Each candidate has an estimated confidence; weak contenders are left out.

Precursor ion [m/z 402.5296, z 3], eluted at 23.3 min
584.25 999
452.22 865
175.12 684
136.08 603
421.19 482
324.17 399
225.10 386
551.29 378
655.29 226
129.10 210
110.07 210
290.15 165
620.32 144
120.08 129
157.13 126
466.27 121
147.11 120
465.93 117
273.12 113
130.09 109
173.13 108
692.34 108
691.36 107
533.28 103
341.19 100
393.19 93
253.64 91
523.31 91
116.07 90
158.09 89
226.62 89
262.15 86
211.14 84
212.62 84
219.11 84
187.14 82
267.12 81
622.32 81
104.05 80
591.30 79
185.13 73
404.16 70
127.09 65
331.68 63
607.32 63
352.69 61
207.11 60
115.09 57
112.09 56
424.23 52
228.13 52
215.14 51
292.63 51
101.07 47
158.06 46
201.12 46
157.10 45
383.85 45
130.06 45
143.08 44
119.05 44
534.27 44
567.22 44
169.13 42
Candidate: SHVQVAYMDR
Confidence: 0.99
Mods: none
Molecular formula: C51H80N16O16S
Calculated monoisotopic mass: 1204.5659 Da
Mass error: +0.9 ppm
Intensity explained: 65%
Bond coverage: 8 of 9
Species: Toxoplasma gondii
Precursor neutral mass: 1204.567 Da
Interpreted peaks: [(101.07, "imm. Q"), (104.05, "imm. M"), (110.07, "imm. H"), (112.09, "imm. R-NH3"), (136.08, "imm. Y"), (158.09, "y1-NH3"), (175.12, "y1"), (225.10, "b2"), (226.62, "b4++"), (228.13, "int(VQ)"), (273.12, "y2-NH3"), (290.15, "y2"), (292.63, "y4++"), (324.17, "b3"), (404.16, "y3-NH3"), (421.19, "y3"), (424.23, "a4"), (452.22, "b4"), (533.28, "b5-H2O"), (551.29, "b5"), (567.22, "y4-NH3"), (584.25, "y4"), (622.32, "b6"), (655.29, "y5")]

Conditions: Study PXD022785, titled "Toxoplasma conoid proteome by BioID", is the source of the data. Taxonomy: Toxoplasma gondii RH. The study sought to identify conoid-associated proteins in Toxoplasma gondii tachyzoites by proximity biotinylation (BioID). Three apical bait proteins (SAS6L, RNG2, MORN3) were fused to the biotin ligase BirA*, and streptavidin-enriched proteins were compared with those from the untagged parental line by label-free spectral counting. Sample conditions: strain: RH Δku80 TATi; material: tachyzoites; treatment: biotin; dose: 150 µM; time: 24 h; medium: ED1 medium in human foreskin fibroblasts; extract: streptavidin pulldown. The sample was digested using trypsin. Data were collected on Q Exactive.